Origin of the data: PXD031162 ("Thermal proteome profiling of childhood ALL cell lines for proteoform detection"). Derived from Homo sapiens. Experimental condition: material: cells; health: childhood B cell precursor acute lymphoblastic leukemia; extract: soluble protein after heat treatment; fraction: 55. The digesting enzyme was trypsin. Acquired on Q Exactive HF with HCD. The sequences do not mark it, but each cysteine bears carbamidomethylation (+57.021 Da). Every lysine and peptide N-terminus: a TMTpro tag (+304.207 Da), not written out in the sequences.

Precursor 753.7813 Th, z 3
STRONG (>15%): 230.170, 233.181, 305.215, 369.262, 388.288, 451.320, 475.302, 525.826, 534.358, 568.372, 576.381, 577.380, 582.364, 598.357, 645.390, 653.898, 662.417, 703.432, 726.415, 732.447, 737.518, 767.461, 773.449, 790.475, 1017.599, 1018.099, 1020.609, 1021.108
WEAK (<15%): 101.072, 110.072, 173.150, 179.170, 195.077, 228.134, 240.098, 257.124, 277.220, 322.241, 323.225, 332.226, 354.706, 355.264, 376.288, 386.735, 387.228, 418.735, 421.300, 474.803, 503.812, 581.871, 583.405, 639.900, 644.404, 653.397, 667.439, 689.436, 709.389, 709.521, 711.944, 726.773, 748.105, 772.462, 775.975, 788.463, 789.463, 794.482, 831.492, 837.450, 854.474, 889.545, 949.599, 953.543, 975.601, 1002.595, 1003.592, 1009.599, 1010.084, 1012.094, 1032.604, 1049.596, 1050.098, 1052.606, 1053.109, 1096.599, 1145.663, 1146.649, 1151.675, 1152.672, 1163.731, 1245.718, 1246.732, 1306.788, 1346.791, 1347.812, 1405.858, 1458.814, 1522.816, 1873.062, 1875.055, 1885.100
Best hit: KPDTIE[Methyl]VQQM[Oxidation]K
Match confidence: fairly confident
Modifications: methylation on E6 and oxidation on M10; Monoisotopic mass: 2258.3126 Da; Matched intensity: 59%; Cleavages seen: 9 of 10; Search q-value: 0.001; Observed mass: 2258.322 Da; Residues the ladder does not order: P2-D3
Peaks accounted for: [(101.072, "Q immonium"), (228.134, "internal VQ"), (257.124, "internal QQ"), (305.215, "cleaved tag"), (369.262, "b1++"), (451.320, "y1"), (475.302, "b3++"), (525.826, "b4++"), (534.358, "y2-CH4SO"), (582.364, "b5++"), (598.357, "y2"), (645.390, "b6-NH3++"), (653.898, "b6++"), (662.417, "y3-CH4SO"), (703.432, "b7++"), (709.389, "y3-NH3"), (709.521, "a1"), (726.415, "y3"), (732.447, "parent-CH4SO+++"), (737.518, "b1"), (748.105, "parent-NH3+++"), (767.461, "b8++"), (790.475, "y4-CH4SO"), (831.492, "b9++"), (837.450, "y4-NH3"), (854.474, "y4"), (889.545, "y5-CH4SO"), (949.599, "b3"), (953.543, "y5"), (1032.604, "y6-CH4SO"), (1096.599, "y6"), (1163.731, "b5"), (1246.732, "y8-CH4SO"), (1306.788, "b6"), (1405.858, "b7"), (1458.814, "y10-CH4SO"), (1522.816, "y10")]